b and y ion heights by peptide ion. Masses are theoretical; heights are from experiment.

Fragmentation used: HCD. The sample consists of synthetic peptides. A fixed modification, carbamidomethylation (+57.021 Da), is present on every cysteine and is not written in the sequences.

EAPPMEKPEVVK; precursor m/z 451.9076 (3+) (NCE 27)
picco 147.11 int. 68 [y1]
picco 201.09 int. 27 [b2]
picco 246.18 int. 27 [y2]
picco 286.18 int. 55 [y5(2+)]
picco 345.25 int. 14 [y3]
picco 414.74 int. 14 [y7(2+)]
picco 480.27 int. 123 [y8(2+)]
picco 528.79 int. 1000 [y9(2+)]
picco 571.34 int. 96 [y5]
picco 577.32 int. 644 [y10(2+)]
picco 699.44 int. 27 [y6]
picco 828.48 int. 68 [y7]
picco 959.52 int. 27 [y8]
picco 1056.58 int. 14 [y9]

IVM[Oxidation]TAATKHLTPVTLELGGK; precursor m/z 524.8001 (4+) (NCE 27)
picco 147.11 int. 80 [y1]
picco 187.62 int. 40 [y4(2+)]
picco 204.13 int. 60 [y2]
picco 213.16 int. 270 [b2]
picco 261.16 int. 370 [y3]
picco 308.69 int. 120 [y6(2+)]
picco 359.21 int. 90 [y7(2+)]
picco 360.20 int. 140 [b3]
picco 374.24 int. 420 [y4]
picco 395.22 int. 70 [b11(3+)]
picco 427.57 int. 280 [b12(3+)]
picco 457.27 int. 450 [y9(2+)]
picco 460.60 int. 80 [b13(3+)]
picco 461.24 int. 50 [b4]
picco 485.26 int. 220 [b9(2+)]
picco 494.28 int. 120 [b14(3+)]
picco 503.28 int. 760 [y5]
picco 507.80 int. 20 [y10(2+)]
picco 532.28 int. 60 [b5]
picco 541.80 int. 80 [b10(2+)]
picco 592.33 int. 340 [b11(2+)]
picco 603.32 int. 80 [b6]
picco 616.37 int. 540 [y6]
picco 628.68 int. 100 [y18(3+)]
picco 640.86 int. 50 [b12(2+)]
picco 661.70 int. 70 [y19(3+)]
picco 690.39 int. 290 [b13(2+)]
picco 717.41 int. 1000 [y7]
picco 740.91 int. 320 [b14(2+)]
picco 782.96 int. 30 [y15(2+)]
picco 797.46 int. 110 [b15(2+)]
picco 816.48 int. 90 [y8]
picco 861.98 int. 140 [b16(2+)]
picco 913.54 int. 200 [y9]
picco 1183.65 int. 40 [b11]

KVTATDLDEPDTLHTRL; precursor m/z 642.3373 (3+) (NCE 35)
picco 132.10 int. 26 [y1]
picco 228.17 int. 118 [b2]
picco 263.66 int. 197 [y4(2+)]
picco 288.20 int. 79 [y2]
picco 320.20 int. 39 [y5(2+)]
picco 329.22 int. 79 [b3]
picco 370.72 int. 105 [y6(2+)]
picco 389.25 int. 342 [y3]
picco 400.26 int. 53 [b4]
picco 428.24 int. 26 [y7(2+)]
picco 476.76 int. 474 [y8(2+)]
picco 501.30 int. 53 [b5]
picco 526.31 int. 658 [y4]
picco 541.29 int. 39 [y9(2+)]
picco 616.33 int. 250 [b6]
picco 639.39 int. 211 [y5]
picco 655.34 int. 26 [y11(2+)]
picco 729.41 int. 92 [b7]
picco 740.44 int. 540 [y6]
picco 844.44 int. 303 [b8]
picco 849.42 int. 39 [y15(2+)]
picco 855.47 int. 263 [y7]
picco 952.52 int. 1000 [y8]
picco 973.48 int. 158 [b9]
picco 1081.56 int. 197 [y9]
picco 1196.59 int. 250 [y10]
picco 1309.67 int. 53 [y11]
picco 1424.70 int. 26 [y12]

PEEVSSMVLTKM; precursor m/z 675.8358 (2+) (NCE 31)
picco 150.06 int. 61 [y1]
picco 227.10 int. 970 [b2]
picco 278.15 int. 545 [y2]
picco 356.15 int. 1000 [b3]
picco 379.20 int. 414 [y3]
picco 455.21 int. 475 [b4]
picco 492.29 int. 293 [y4]
picco 542.25 int. 101 [b5]
picco 591.35 int. 131 [y5]
picco 601.31 int. 61 [b11(2+)]
picco 629.28 int. 61 [b6]
picco 722.39 int. 71 [y6]
picco 760.32 int. 182 [b7]
picco 809.43 int. 141 [y7]
picco 859.39 int. 263 [b8]
picco 896.46 int. 535 [y8]
picco 972.47 int. 111 [b9]
picco 995.53 int. 252 [y9]
picco 1073.52 int. 71 [b10]
picco 1124.57 int. 455 [y10]
picco 1253.61 int. 252 [y11]

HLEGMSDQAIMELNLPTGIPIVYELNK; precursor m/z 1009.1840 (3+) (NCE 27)
picco 147.11 int. 10 [y1]
picco 251.15 int. 60 [b2]
picco 261.16 int. 40 [y2]
picco 374.24 int. 40 [y3]
picco 380.19 int. 20 [b3]
picco 449.69 int. 30 [b8(2+)]
picco 485.21 int. 130 [b9(2+)]
picco 488.28 int. 50 [y8(2+)]
picco 503.28 int. 60 [y4]
picco 541.75 int. 170 [b10(2+)]
picco 544.82 int. 10 [y9(2+)]
picco 568.25 int. 40 [b5]
picco 607.27 int. 160 [b11(2+)]
picco 655.29 int. 30 [b6]
picco 666.35 int. 130 [y5]
picco 671.79 int. 260 [b12(2+)]
picco 728.33 int. 100 [b13(2+)]
picco 765.41 int. 80 [y6]
picco 770.31 int. 40 [b7]
picco 785.36 int. 70 [b14(2+)]
picco 841.90 int. 710 [b15(2+)]
picco 898.37 int. 50 [b8]
picco 969.41 int. 240 [b9]
picco 975.55 int. 640 [y8]
picco 1026.00 int. 20 [b19(2+)]
picco 1082.49 int. 430 [b10]
picco 1088.64 int. 30 [y9]
picco 1145.66 int. 70 [y10]
picco 1213.53 int. 120 [b11]
picco 1246.70 int. 50 [y11]
picco 1342.58 int. 170 [b12]
picco 1343.76 int. 1000 [y12]
picco 1455.66 int. 60 [b13]
picco 1569.70 int. 100 [b14]
picco 1570.88 int. 70 [y14]
picco 1682.79 int. 170 [b15]

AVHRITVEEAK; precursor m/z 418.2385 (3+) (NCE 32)
picco 147.11 int. 510 [y1]
picco 171.11 int. 140 [b2]
picco 218.15 int. 690 [y2]
picco 232.64 int. 100 [b4(2+)]
picco 289.18 int. 30 [b5(2+)]
picco 308.17 int. 40 [b3]
picco 339.71 int. 160 [b6(2+)]
picco 347.19 int. 120 [y3]
picco 389.24 int. 60 [b7(2+)]
picco 395.22 int. 20 [y7(2+)]
picco 453.76 int. 140 [b8(2+)]
picco 464.27 int. 140 [b4]
picco 473.27 int. 150 [y8(2+)]
picco 476.24 int. 170 [y4]
picco 518.28 int. 60 [b9(2+)]
picco 541.80 int. 1000 [y9(2+)]
picco 575.30 int. 100 [y5]
picco 577.36 int. 20 [b5]
picco 591.34 int. 150 [y10(2+)]
picco 676.35 int. 70 [y6]
picco 678.40 int. 100 [b6]
picco 777.47 int. 80 [b7]
picco 789.44 int. 60 [y7]
picco 906.52 int. 110 [b8]
picco 945.54 int. 30 [y8]
picco 1035.56 int. 60 [b9]